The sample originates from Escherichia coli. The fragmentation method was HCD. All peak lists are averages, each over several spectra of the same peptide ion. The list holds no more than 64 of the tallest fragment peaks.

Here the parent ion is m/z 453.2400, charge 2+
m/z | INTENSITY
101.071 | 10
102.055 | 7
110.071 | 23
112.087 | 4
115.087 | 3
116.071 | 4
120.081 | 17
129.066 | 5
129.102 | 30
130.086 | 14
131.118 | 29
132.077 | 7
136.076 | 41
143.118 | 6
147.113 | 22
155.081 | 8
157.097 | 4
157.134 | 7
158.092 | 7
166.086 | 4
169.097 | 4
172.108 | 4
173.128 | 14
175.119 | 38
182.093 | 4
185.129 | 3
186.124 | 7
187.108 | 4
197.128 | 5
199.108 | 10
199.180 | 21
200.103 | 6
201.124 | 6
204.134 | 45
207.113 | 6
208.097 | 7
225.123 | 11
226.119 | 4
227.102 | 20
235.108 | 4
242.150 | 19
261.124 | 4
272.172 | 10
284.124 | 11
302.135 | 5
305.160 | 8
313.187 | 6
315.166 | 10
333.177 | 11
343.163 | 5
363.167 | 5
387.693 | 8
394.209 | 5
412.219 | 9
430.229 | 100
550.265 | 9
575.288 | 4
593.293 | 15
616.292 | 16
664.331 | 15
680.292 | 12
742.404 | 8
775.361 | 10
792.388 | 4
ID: IQAYPEGK
Certainty: 0.99
Share of listed intensity explained: 60%
Taxon: Escherichia coli
Identified fragments: 101.071 = imm. Q; 102.055 = imm. E; 129.102 = y1-H2O; 130.086 = y1-NH3; 136.076 = imm. Y; 147.113 = y1; 172.108 = int(QA-CO); 186.124 = y2-H2O; 187.108 = y2-NH3; 199.108 = int(PE-CO); 200.103 = int(QA); 204.134 = y2; 207.113 = int(AY-CO); 225.123 = b2-NH3; 227.102 = int(PE); 235.108 = int(AY); 242.150 = b2; 261.124 = int(YP); 284.124 = int(PEG); 313.187 = b3; 315.166 = y3-H2O; 333.177 = y3; 363.167 = int(QAY); 387.693 = y7-H2O 2+; 412.219 = y4-H2O; 430.229 = y4; 575.288 = y5-H2O; 593.293 = y5; 664.331 = y6; 775.361 = y7-NH3; 792.388 = y7